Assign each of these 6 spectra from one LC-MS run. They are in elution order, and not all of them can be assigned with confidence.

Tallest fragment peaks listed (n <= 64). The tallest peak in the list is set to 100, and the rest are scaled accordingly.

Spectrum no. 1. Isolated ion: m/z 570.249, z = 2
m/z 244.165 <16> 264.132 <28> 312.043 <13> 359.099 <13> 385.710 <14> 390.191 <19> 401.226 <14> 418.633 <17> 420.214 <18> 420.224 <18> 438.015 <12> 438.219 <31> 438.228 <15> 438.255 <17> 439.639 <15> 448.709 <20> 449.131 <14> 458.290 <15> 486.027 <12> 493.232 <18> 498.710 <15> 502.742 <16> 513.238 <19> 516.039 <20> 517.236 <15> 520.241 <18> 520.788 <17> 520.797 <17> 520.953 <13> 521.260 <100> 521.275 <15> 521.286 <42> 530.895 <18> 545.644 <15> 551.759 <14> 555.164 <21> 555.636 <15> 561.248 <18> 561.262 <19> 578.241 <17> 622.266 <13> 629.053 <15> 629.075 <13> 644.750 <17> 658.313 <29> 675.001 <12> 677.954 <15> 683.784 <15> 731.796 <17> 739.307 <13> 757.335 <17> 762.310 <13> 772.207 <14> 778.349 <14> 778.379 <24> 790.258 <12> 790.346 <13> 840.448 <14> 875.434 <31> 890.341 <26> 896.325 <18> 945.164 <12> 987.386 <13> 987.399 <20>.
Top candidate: none found

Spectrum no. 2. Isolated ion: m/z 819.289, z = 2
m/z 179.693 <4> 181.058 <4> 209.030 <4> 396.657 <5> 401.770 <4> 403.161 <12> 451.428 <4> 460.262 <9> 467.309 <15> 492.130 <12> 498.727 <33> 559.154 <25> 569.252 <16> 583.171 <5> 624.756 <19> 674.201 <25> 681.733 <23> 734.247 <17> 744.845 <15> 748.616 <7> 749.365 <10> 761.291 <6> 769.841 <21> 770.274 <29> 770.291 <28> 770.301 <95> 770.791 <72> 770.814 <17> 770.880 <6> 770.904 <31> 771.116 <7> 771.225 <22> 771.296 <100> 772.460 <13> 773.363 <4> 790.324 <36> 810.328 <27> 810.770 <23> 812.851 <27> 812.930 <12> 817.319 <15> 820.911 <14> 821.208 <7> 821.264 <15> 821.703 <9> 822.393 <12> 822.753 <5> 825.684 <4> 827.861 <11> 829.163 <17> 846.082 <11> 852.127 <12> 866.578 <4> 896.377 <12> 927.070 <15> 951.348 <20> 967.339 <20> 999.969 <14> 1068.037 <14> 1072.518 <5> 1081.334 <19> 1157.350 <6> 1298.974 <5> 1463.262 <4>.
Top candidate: no reliable match

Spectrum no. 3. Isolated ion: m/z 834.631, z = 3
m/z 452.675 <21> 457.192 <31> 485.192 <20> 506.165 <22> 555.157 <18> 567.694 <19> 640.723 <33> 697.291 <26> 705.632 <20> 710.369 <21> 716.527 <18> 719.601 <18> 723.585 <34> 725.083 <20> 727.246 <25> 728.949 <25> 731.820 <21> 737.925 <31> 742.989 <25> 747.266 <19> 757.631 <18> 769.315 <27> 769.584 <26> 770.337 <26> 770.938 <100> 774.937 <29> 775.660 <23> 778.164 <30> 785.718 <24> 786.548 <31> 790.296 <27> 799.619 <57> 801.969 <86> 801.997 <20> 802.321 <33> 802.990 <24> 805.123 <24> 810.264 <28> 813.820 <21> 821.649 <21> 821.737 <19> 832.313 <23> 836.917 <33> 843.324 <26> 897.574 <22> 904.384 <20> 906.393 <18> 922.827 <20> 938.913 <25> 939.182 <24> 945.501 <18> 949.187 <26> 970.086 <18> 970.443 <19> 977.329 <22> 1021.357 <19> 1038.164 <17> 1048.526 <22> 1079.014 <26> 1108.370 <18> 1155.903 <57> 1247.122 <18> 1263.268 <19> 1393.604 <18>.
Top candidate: none found

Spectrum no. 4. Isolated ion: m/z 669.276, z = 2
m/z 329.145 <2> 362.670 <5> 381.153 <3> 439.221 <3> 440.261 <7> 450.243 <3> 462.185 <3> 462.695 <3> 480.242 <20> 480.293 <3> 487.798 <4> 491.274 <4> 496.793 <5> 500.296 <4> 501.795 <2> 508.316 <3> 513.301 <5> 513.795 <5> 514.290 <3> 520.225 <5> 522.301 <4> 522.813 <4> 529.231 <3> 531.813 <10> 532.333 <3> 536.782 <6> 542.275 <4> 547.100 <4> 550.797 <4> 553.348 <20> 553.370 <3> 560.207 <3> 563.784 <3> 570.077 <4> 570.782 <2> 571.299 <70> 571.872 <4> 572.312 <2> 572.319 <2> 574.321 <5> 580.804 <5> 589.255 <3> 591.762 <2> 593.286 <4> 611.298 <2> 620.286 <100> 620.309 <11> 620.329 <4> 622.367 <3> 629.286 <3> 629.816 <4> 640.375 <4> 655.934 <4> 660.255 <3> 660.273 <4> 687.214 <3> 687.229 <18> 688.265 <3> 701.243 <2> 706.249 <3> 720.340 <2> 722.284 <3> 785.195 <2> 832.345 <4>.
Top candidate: none found

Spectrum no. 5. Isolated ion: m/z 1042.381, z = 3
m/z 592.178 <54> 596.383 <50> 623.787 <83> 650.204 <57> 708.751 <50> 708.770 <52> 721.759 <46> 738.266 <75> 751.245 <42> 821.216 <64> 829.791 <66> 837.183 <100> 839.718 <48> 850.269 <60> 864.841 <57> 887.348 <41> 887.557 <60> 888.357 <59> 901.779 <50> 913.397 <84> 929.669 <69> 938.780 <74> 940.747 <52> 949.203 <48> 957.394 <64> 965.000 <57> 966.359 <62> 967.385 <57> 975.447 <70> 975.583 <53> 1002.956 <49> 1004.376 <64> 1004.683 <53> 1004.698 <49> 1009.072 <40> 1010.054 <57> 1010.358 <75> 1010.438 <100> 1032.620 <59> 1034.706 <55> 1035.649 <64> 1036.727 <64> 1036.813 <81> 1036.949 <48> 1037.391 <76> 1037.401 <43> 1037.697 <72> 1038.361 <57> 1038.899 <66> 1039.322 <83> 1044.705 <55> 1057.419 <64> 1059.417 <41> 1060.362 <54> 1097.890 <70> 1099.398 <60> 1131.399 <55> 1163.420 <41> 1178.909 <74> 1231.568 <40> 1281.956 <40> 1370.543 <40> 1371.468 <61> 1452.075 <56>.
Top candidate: unidentified

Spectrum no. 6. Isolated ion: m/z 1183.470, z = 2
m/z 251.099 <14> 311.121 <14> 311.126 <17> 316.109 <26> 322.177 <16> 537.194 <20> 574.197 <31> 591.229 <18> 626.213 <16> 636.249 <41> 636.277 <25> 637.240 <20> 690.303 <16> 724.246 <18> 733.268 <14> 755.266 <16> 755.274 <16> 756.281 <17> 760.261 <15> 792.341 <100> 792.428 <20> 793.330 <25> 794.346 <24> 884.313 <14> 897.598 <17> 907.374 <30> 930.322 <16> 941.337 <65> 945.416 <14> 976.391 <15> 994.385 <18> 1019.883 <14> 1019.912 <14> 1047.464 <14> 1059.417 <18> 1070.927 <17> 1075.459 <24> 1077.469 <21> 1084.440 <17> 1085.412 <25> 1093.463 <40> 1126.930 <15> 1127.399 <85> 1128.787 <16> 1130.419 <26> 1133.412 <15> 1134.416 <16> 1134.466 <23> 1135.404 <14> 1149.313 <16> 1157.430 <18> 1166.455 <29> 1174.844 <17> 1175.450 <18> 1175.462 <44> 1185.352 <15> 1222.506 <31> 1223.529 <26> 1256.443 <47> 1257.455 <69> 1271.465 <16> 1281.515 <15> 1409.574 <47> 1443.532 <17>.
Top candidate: no peptide assigned

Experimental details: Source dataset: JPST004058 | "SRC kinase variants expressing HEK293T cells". The sample analysed here came from Homo sapiens. HEK293T cells expressing GFP-fused SRC kinase domain variants were compared with GFP-only control cells. Phosphopeptides were enriched and analysed by phosphoproteomics to study the effects of the variants. Sample conditions: strain: HEK293T; material: cell lysate; extract: TiO2 phosphopeptide enrichment. Proteolysis was carried out with trypsin.